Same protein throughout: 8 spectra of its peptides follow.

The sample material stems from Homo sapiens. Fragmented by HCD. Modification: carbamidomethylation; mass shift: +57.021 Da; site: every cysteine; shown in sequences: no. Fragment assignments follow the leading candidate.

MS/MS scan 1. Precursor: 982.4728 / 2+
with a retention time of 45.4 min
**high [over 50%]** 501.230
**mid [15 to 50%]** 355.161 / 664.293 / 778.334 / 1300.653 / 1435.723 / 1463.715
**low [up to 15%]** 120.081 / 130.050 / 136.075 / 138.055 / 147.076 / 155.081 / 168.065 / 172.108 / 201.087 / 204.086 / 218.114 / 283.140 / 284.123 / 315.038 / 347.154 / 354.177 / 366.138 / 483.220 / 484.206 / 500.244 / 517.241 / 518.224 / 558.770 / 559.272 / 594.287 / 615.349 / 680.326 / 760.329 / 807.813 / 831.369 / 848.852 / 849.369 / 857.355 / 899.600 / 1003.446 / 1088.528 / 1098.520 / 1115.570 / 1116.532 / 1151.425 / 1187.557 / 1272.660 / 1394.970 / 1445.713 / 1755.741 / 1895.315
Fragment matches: 130.050 -> y1-NH3+; 136.075 -> immonium Y; 147.076 -> y1+; 155.081 -> int(PG); 201.087 -> y2-NH3+; 218.114 -> y2+; 284.123 -> int(DAP); 347.154 -> y3+; 355.161 -> int(PGQ[+0.9840]A); 483.220 -> b4-NH3+; 484.206 -> y5-NH3+; 500.244 -> b4+; 501.230 -> y5+; 558.770 -> b10++; 594.287 -> b11++; 615.349 -> int(PGIALY); 664.293 -> y6+; 760.329 -> b6-H2O+; 778.334 -> b6+; 831.369 -> b7-H2O+; 849.369 -> b7+; 1003.446 -> b9+; 1088.528 -> a10+; 1098.520 -> b10-H2O+; 1115.570 -> y11+; 1116.532 -> b10+; 1187.557 -> b11+; 1272.660 -> a12+; 1300.653 -> b12+; 1435.723 -> a13+; 1445.713 -> b13-H2O+; 1463.715 -> b13+
Peptide: EVDRYDAPGIALYPGQ[+0.9840]AQ
Probability correct: 0.99

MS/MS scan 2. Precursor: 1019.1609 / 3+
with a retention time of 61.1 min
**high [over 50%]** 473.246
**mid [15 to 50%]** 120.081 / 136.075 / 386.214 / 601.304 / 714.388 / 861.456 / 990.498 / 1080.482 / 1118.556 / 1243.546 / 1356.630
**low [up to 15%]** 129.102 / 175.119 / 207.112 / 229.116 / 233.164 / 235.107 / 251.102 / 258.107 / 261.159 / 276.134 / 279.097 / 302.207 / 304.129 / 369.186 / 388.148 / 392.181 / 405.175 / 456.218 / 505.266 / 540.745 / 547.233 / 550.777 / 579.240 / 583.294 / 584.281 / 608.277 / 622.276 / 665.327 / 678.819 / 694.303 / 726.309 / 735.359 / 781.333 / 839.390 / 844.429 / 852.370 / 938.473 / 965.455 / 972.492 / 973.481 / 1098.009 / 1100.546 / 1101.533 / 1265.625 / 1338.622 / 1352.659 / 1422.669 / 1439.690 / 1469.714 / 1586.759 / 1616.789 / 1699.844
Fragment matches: 120.081 -> immonium F; 136.075 -> immonium Y; 175.119 -> y1+; 207.112 -> int(FS-CO); 229.116 -> int(ID); 233.164 -> int(LF-CO); 235.107 -> int(FS); 251.102 -> int(DY-CO); 258.107 -> int(QE); 261.159 -> int(LF); 276.134 -> int(FQ); 279.097 -> int(DY); 369.186 -> y3-NH3+; 386.214 -> y3+; 392.181 -> int(IDY); 405.175 -> int(FQE); 456.218 -> y4-NH3+; 473.246 -> y4+; 505.266 -> int(IDYL); 540.745 -> b10++; 547.233 -> b5+; 550.777 -> y9-H2O++; 583.294 -> y5-H2O+; 584.281 -> y5-NH3+; 601.304 -> y5+; 622.276 -> b11++; 678.819 -> b12++; 694.303 -> b6+; 714.388 -> y6+; 735.359 -> b13++; 781.333 -> b7+; 844.429 -> y7-NH3+; 852.370 -> b8+; 861.456 -> y7+; 965.455 -> b9+; 972.492 -> y8-H2O+; 973.481 -> y8-NH3+; 990.498 -> y8+; 1080.482 -> b10+; 1098.009 -> b19++; 1100.546 -> y9-H2O+; 1101.533 -> y9-NH3+; 1118.556 -> y9+; 1243.546 -> b11+; 1265.625 -> y10+; 1338.622 -> b12-H2O+; 1352.659 -> y11+; 1356.630 -> b12+; 1422.669 -> y12-NH3+; 1439.690 -> y12+; 1469.714 -> b13+; 1586.759 -> y13+; 1616.789 -> b14+; 1699.844 -> y14+
Peptide: KSSEDFSAIDYLLFSSFQEFLQSPNR
Probability correct: 0.99

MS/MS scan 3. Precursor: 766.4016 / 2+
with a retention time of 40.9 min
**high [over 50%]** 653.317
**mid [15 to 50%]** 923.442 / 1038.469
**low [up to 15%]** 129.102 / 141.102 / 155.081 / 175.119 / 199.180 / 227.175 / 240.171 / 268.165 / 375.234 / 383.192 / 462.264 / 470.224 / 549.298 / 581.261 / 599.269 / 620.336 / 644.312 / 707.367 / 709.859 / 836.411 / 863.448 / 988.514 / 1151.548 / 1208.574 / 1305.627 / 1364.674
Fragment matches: 155.081 -> int(PG); 175.119 -> y1+; 199.180 -> a2+; 227.175 -> b2+; 268.165 -> int(LPG); 375.234 -> y3+; 383.192 -> int(PGLD); 462.264 -> y4+; 470.224 -> int(PGLDS); 549.298 -> y5+; 599.269 -> int(PGLDSE); 620.336 -> y6+; 644.312 -> y13-H2O++; 653.317 -> y13++; 707.367 -> y7+; 709.859 -> y14++; 836.411 -> y8+; 923.442 -> y9+; 1038.469 -> y10+; 1151.548 -> y11+; 1208.574 -> y12+; 1305.627 -> y13+
Peptide: ILPGLDSESASSSIR
Probability correct: 0.99

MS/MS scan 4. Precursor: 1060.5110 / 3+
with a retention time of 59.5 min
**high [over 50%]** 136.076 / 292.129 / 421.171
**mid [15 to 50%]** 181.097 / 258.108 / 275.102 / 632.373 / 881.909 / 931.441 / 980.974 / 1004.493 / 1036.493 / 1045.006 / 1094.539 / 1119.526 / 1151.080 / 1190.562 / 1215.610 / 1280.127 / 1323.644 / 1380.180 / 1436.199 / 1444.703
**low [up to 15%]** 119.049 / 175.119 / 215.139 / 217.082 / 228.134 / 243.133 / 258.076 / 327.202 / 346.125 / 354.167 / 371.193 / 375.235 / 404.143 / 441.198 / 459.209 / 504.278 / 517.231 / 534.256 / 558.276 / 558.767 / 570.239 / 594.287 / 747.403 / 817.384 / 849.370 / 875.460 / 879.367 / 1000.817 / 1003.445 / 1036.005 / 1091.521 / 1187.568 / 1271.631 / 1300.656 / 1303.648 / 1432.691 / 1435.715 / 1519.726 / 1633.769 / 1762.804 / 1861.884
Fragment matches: 136.076 -> immonium Y; 175.119 -> y1+; 215.139 -> int(EL-CO); 217.082 -> int(SE); 228.134 -> int(VQ); 243.133 -> int(EL); 258.108 -> int(QE); 275.102 -> b2-NH3+; 292.129 -> b2+; 327.202 -> int(VQV); 346.125 -> int(SEE); 371.193 -> int(QEL); 375.235 -> y3+; 404.143 -> b3-NH3+; 421.171 -> b3+; 459.209 -> int(ELSE); 504.278 -> y4+; 517.231 -> b4-NH3+; 534.256 -> b4+; 632.373 -> y5+; 747.403 -> y6+; 817.384 -> y14++; 875.460 -> y7+; 879.367 -> b7+; 881.909 -> y15++; 931.441 -> y16++; 980.974 -> y17++; 1004.493 -> y8+; 1036.005 -> y18-H2O++; 1036.493 -> y18-NH3++; 1045.006 -> y18++; 1091.521 -> b9+; 1094.539 -> y19++; 1119.526 -> y9+; 1151.080 -> y20++; 1190.562 -> y10+; 1215.610 -> y21++; 1280.127 -> y22++; 1303.648 -> y11+; 1323.644 -> y23++; 1380.180 -> y24++; 1432.691 -> y12+; 1436.199 -> y25-NH3++; 1444.703 -> y25++; 1519.726 -> y13+; 1633.769 -> y14+; 1762.804 -> y15+; 1861.884 -> y16+
Peptide: YQELSEELVQVVENSELADEQDKETVR
Probability correct: 0.99

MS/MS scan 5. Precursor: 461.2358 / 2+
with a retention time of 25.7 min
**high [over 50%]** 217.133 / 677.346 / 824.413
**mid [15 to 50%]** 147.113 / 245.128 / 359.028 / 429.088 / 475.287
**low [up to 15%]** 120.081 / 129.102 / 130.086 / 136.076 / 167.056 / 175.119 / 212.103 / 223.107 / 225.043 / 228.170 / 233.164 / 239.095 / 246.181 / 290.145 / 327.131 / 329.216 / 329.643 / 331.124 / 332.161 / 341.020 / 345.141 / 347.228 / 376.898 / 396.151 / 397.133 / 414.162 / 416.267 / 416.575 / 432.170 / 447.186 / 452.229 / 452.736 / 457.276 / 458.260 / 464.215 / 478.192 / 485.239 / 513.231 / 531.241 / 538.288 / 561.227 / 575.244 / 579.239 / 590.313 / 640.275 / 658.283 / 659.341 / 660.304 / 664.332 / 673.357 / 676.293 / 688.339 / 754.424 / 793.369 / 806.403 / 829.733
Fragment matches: 120.081 -> immonium F; 129.102 -> y1-H2O+; 130.086 -> y1-NH3+; 147.113 -> y1+; 217.133 -> a2+; 228.170 -> y2-H2O+; 245.128 -> b2+; 246.181 -> y2+; 327.131 -> int(N[+0.9840]QT-H2O); 329.216 -> y3-H2O+; 331.124 -> int(SN[+0.9840]Q); 332.161 -> b3+; 345.141 -> int(N[+0.9840]QT); 347.228 -> y3+; 432.170 -> int(SN[+0.9840]QT); 447.186 -> b4+; 452.229 -> precursor-H2O++; 457.276 -> y4-H2O+; 458.260 -> y4-NH3+; 475.287 -> y4+; 478.192 -> int(FSN[+0.9840]Q); 575.244 -> b5+; 590.313 -> y5+; 658.283 -> b6-H2O+; 659.341 -> y6-H2O+; 676.293 -> b6+; 677.346 -> y6+; 806.403 -> y7-H2O+; 824.413 -> y7+
Peptide: PFSN[+0.9840]QTVK
Probability correct: 0.99

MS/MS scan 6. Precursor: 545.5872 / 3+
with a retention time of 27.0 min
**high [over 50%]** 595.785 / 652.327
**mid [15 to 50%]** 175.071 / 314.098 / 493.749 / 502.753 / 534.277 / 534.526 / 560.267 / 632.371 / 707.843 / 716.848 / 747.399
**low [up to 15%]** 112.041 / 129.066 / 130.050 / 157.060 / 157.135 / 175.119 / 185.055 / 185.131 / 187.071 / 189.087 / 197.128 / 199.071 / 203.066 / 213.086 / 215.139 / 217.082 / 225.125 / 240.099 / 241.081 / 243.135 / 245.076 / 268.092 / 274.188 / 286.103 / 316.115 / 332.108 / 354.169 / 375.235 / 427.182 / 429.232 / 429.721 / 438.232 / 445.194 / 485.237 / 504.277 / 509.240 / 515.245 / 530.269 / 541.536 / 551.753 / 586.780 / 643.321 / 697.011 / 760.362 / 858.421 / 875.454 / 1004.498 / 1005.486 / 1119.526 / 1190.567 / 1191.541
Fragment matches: 175.071 -> a2+; 175.119 -> y1+; 185.055 -> b2-H2O+; 187.071 -> int(AD); 189.087 -> int(SE-CO); 199.071 -> int(SE-H2O); 203.066 -> b2+; 215.139 -> int(EL-CO); 217.082 -> int(SE); 225.125 -> int(EL-H2O); 243.135 -> int(EL); 245.076 -> int(DE); 274.188 -> y2+; 314.098 -> b3-H2O+; 316.115 -> int(ADE); 332.108 -> b3+; 375.235 -> y3+; 427.182 -> b4-H2O+; 429.232 -> y7-H2O++; 429.721 -> y7-NH3++; 438.232 -> y7++; 445.194 -> b4+; 493.749 -> y8-H2O++; 502.753 -> y8++; 504.277 -> y4+; 551.753 -> y9-NH3++; 560.267 -> y9++; 586.780 -> y10-H2O++; 595.785 -> y10++; 632.371 -> y5+; 643.321 -> y11-H2O++; 652.327 -> y11++; 707.843 -> y12-H2O++; 716.848 -> y12++; 747.399 -> y6+; 760.362 -> y13++; 875.454 -> y7+; 1004.498 -> y8+; 1119.526 -> y9+; 1190.567 -> y10+
Peptide: N[+0.9840]SELADEQDKETVR
Probability correct: 0.99

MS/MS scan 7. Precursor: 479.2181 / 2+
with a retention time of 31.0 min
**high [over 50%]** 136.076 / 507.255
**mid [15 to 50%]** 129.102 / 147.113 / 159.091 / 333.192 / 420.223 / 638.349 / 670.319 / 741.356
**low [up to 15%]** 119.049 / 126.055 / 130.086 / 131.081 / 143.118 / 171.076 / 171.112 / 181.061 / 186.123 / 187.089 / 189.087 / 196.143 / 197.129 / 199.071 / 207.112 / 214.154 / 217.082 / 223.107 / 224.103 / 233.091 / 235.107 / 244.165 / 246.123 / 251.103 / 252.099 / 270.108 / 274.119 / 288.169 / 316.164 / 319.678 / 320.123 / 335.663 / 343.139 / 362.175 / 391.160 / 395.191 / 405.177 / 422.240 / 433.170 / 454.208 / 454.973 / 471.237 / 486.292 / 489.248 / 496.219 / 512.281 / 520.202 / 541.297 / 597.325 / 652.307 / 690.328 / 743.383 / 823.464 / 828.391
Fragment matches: 129.102 -> y1-H2O+; 130.086 -> y1-NH3+; 136.076 -> immonium Y; 147.113 -> y1+; 159.091 -> immonium W; 189.087 -> a2+; 199.071 -> b2-H2O+; 207.112 -> int(AY-CO); 217.082 -> b2+; 223.107 -> int(YS-CO); 233.091 -> int(YS-H2O); 235.107 -> int(AY); 246.123 -> int(SW-CO); 251.103 -> int(YS); 270.108 -> b3-H2O+; 274.119 -> int(SW); 316.164 -> y2-NH3+; 333.192 -> y2+; 335.663 -> y5++; 362.175 -> y6-H2O++; 420.223 -> y3+; 433.170 -> b4-H2O+; 489.248 -> y4-H2O+; 507.255 -> y4+; 520.202 -> b5-H2O+; 652.307 -> y5-H2O+; 670.319 -> y5+; 741.356 -> y6+; 828.391 -> y7+
Peptide: ESAYSSWK
Probability correct: 0.99

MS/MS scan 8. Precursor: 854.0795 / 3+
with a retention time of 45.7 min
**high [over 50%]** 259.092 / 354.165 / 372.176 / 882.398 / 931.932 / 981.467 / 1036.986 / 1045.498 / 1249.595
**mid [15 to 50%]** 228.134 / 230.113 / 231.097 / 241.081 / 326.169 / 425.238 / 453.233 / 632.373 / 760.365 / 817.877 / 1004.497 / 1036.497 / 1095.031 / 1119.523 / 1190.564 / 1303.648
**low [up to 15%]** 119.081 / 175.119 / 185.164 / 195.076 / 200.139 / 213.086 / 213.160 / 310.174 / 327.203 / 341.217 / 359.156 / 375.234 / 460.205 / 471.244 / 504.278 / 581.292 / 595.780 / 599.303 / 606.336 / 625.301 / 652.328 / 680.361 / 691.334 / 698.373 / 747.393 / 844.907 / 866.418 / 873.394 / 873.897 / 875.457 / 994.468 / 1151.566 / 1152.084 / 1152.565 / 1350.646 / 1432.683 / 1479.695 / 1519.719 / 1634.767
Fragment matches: 175.119 -> y1+; 185.164 -> int(LV-CO); 200.139 -> int(VQ-CO); 213.160 -> int(LV); 228.134 -> int(VQ); 231.097 -> a2+; 241.081 -> b2-H2O+; 259.092 -> b2+; 327.203 -> int(VQV); 341.217 -> int(LVQ); 354.165 -> b3-H2O+; 372.176 -> b3+; 375.234 -> y3+; 453.233 -> b4-H2O+; 471.244 -> b4+; 504.278 -> y4+; 581.292 -> b5-H2O+; 595.780 -> y10++; 599.303 -> b5+; 632.373 -> y5+; 652.328 -> y11++; 680.361 -> b6-H2O+; 698.373 -> b6+; 747.393 -> y6+; 760.365 -> y13++; 817.877 -> y14++; 873.394 -> y15-H2O++; 873.897 -> y15-H2O++ isotope; 875.457 -> y7+; 882.398 -> y15++; 931.932 -> y16++; 981.467 -> y17++; 1004.497 -> y8+; 1036.497 -> y18-H2O++; 1036.986 -> y18-NH3++; 1045.498 -> y18++; 1095.031 -> y19++; 1119.523 -> y9+; 1151.566 -> y20++; 1190.564 -> y10+; 1303.648 -> y11+; 1432.683 -> y12+; 1519.719 -> y13+
Peptide: EELVQVVEN[+0.9840]SELADEQDKETVR
Probability correct: 0.99

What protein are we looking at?
Proton-activated chloride channel (PACC1, Q9H813).

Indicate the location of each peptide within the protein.
YQELSEELVQVVENSELADEQDKETVR (10-36), EELVQVVENSELADEQDKETVR (15-36), NSELADEQDKETVR (23-36), ILPGLDSESASSSIR (42-56), EVDRYDAPGIALYPGQAQ (107-124), PFSNQTVK (159-166), KSSEDFSAIDYLLFSSFQEFLQSPNR (191-216), ESAYSSWK (224-231).

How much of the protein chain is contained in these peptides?
102 of 350 amino acid residues (29%).